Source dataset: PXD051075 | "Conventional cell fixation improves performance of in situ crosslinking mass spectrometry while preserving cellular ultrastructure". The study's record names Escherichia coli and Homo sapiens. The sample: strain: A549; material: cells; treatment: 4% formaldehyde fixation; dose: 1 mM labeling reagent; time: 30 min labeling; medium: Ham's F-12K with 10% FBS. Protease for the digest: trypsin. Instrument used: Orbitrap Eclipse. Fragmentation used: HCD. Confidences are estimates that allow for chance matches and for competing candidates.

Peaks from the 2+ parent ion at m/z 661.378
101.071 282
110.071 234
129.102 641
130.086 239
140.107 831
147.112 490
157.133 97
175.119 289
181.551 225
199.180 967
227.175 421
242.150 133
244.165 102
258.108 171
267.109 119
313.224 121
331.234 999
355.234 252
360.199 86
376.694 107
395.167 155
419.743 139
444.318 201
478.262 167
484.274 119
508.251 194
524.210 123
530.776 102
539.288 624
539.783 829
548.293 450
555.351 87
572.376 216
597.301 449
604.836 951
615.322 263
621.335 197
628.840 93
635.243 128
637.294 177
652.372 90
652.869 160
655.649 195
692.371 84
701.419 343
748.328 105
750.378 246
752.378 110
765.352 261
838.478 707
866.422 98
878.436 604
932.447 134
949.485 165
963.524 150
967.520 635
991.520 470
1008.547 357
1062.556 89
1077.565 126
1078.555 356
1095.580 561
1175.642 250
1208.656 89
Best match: ILQEHEQIK(+56.03)K - fairly confident, 90%
Chemical formula: C59H100N16O18; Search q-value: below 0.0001; Organism: Homo sapiens; Measured neutral mass: 1320.741 Da; Order not fixed by the main ion series: none
Fragment annotation:
101.071 282 immonium Q
110.071 234 immonium H
129.102 641 y1-18
130.086 239 y1-17
140.107 831 unknown
147.112 490 y1
157.133 97 unknown
175.119 289 unknown
181.551 225 unknown
199.180 967 a2
227.175 421 b2
242.150 133 internal-LQ
244.165 102 unknown
258.108 171 internal-QE
267.109 119 internal-EH
313.224 121 y2-18
331.234 999 y2
355.234 252 b3
360.199 86 unknown
376.694 107 unknown
395.167 155 internal-QEH
419.743 139 y6^2
444.318 201 y3
478.262 167 unknown
484.274 119 b4
508.251 194 internal-LQEH
524.210 123 internal-QEHE
530.776 102 unknown
539.288 624 y8-18^2
539.783 829 y8-17^2
548.293 450 y8^2
555.351 87 y4-17
572.376 216 y4
597.301 449 unknown
604.836 951 y9^2
615.322 263 unknown
621.335 197 b5
628.840 93 unknown
635.243 128 unknown
637.294 177 unknown
652.372 90 precursor-18^2
652.869 160 precursor-17^2
655.649 195 unknown
692.371 84 unknown
701.419 343 y5
748.328 105 unknown
750.378 246 b6
752.378 110 unknown
765.352 261 unknown
838.478 707 y6
866.422 98 unknown
878.436 604 b7
932.447 134 unknown
949.485 165 unknown
963.524 150 a8
967.520 635 y7
991.520 470 b8
1008.547 357 unknown
1062.556 89 unknown
1077.565 126 y8-18
1078.555 356 y8-17
1095.580 561 y8
1175.642 250 b9
1208.656 89 y9